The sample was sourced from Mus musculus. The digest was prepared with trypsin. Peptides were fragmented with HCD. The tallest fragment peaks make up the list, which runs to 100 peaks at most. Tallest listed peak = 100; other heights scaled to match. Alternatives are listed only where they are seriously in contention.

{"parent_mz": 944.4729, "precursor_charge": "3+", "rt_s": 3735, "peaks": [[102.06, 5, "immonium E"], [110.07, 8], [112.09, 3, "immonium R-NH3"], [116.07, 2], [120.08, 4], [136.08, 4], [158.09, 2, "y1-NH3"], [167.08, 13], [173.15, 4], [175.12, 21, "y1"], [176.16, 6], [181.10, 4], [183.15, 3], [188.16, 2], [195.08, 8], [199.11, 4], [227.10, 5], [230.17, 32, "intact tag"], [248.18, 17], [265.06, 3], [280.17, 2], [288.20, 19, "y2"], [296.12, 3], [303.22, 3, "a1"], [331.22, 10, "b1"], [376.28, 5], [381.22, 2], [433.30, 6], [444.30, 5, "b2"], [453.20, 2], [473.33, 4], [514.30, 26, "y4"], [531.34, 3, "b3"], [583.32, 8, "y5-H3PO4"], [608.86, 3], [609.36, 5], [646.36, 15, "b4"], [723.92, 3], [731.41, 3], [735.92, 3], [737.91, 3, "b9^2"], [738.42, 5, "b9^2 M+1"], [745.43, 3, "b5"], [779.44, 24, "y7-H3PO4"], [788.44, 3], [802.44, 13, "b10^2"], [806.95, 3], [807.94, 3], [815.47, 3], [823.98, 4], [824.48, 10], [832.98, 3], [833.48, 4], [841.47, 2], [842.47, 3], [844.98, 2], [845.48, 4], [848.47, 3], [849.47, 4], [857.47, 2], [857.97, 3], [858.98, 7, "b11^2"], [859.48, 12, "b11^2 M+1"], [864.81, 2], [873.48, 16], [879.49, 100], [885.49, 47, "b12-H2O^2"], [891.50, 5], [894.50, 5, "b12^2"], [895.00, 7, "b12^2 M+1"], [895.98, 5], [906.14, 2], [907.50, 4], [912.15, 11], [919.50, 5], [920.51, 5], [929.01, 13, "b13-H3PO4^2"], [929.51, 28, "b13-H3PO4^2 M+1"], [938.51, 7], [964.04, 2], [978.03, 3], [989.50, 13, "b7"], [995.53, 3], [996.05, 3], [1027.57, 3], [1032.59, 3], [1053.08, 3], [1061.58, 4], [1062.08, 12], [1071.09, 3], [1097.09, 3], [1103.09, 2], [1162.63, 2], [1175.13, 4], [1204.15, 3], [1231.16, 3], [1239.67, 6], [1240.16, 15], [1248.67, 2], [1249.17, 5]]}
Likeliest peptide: [+229.1629]-TLSDVEDQK[+229.1629]ELAS[+79.9663]PVS[+79.9663]PELR, probability 0.99
Formula: C110[13C]8H199N27[15N]2O46P2 | Monoisotopic mass: 2830.3808 Da | Matched intensity: 43% | Backbone bonds with an ion: 13 of 19 | Protein: E3 ubiquitin-protein ligase UBR4 (Ubr4, A2AN08) | Location: 166-185 | Organism: Mus musculus | Neutral mass: 2830.397 Da